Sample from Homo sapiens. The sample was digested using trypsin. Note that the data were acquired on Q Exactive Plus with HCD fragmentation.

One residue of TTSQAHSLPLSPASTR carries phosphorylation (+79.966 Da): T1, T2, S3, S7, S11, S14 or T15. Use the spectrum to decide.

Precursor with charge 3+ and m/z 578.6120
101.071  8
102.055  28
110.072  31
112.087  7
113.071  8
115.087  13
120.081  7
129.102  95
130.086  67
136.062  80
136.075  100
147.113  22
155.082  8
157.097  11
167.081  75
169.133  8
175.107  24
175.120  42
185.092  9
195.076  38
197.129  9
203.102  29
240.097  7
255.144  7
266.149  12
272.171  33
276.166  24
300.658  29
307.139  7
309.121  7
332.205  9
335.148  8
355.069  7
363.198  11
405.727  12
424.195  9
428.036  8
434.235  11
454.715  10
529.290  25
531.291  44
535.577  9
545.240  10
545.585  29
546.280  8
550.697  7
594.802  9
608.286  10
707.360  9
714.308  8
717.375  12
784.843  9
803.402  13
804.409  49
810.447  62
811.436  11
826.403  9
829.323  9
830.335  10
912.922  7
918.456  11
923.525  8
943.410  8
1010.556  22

Site: S11. Peptide: TTSQAHSLPLS(ph)PASTR. With the modification on S11 there is a fit to y5 2+ at 266.149, y4 at 434.235 and y5 at 531.291; with it on S14 there is not. Localization to S11 is in line with y8 2+ at 454.715 and b8 at 826.403; localization to S7 is not. S11, not T15, is consistent with y5 2+ at 266.149, y2 at 276.166 and y5 at 531.291.

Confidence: 0.99
Annotated peaks: y1 (175.120), y2 (276.166), y3 (363.198), y4 (434.235), y5 (531.291), y5 2+ (266.149), y8 2+ (454.715), b2 (203.102), b8 (826.403), y6-H3PO4 2+ (300.658), y8-H3PO4 (810.447), y8-H3PO4 2+ (405.727), y9-H3PO4 (923.525), y10-H3PO4 (1010.556), y14-H3PO4 2+ (717.375), b2-H2O (185.092), a2 (175.107), SQAH internal (424.195), immonium Q (101.071), immonium H (110.072), immonium R-NH3 (112.087)